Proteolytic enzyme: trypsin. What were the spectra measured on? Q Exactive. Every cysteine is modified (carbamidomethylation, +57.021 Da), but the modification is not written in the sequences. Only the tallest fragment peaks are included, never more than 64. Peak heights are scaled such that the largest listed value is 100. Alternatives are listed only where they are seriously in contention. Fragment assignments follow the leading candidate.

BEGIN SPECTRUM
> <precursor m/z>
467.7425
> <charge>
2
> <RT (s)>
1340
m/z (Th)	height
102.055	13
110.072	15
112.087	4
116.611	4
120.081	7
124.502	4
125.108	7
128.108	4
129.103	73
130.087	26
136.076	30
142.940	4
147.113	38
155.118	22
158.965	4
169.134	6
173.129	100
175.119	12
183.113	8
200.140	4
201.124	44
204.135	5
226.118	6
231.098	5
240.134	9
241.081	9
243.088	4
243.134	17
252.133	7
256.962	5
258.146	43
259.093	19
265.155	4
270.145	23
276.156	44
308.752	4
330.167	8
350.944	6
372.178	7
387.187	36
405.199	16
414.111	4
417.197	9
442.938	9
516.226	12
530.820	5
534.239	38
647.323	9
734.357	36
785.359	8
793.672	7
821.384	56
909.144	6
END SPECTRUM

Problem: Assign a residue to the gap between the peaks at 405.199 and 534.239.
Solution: Difference 129.040, in line with glutamate (E) (residue mass 129.043).

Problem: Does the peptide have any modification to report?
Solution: No, there is none to report.

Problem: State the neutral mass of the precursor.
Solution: Taking the proton mass 1.00728 off the m/z and then multiplying by 2 gives 933.470 Da.

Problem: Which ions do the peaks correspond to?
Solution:
y1 +K	147.113
y2 +E	276.156
y3 +E	405.199
y4 +E	534.239
y5 +I	647.323
y6 +S	734.357
y7 +S	821.384
b2 +LS	201.124
y1-H2O	129.103
y1-NH3	130.087
y2-H2O	258.146
y3-H2O	387.187
y4-H2O	516.226
b2-H2O	183.113
b3-H2O	270.145
a2	173.129
int(EE-CO)	231.098
int(EE-H2O)	241.081
int(IE)	243.134
int(EE)	259.093
int(SIE)	330.167
int(IEE)	372.178
int(SSIE)	417.197
immonium E	102.055

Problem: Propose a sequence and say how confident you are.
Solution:
#1 LSSIEEEK, probability 99%

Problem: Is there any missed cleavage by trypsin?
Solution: Zero.